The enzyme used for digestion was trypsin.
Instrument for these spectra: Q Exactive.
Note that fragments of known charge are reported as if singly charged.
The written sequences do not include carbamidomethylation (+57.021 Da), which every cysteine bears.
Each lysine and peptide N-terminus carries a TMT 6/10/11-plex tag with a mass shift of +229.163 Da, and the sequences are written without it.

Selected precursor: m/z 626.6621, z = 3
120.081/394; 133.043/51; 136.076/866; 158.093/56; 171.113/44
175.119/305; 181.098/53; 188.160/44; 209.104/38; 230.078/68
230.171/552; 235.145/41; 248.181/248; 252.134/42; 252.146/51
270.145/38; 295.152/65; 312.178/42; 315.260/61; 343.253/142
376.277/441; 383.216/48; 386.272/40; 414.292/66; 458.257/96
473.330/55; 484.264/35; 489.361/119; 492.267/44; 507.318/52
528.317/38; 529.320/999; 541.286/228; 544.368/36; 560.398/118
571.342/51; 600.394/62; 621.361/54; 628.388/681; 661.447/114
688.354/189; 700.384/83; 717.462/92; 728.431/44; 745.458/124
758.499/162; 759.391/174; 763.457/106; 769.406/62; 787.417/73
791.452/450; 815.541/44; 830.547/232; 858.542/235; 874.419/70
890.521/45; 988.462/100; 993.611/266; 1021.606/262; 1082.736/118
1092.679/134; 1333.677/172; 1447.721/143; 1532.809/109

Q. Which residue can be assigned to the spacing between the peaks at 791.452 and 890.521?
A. The match is valine (V): gap 99.069, residue mass 99.068.

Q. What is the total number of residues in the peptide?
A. Number of residues: 15.

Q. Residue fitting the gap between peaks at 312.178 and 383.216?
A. Here the gap is 71.038, a match for alanine (A) with its residue mass of 71.037.

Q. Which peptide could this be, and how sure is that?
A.
- LGDIYVNDAFGTAHR: 99%

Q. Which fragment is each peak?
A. 175.119 is y1+, 312.178 is y2+, 383.216 is y3+, 484.264 is y4+, 541.286 is y5+, 688.354 is y6+, 759.391 is y7+, 874.419 is y8+, 988.462 is y9+, 343.253 is b1+, 628.388 is b4+, 791.452 is b5+, 890.521 is b6+, 158.093 is y1-NH3+, 295.152 is y2-NH3+, 315.260 is a1+, 600.394 is a4+, 763.457 is a5+, 120.081 is F immonium, 136.076 is Y immonium, 230.171 is tag ion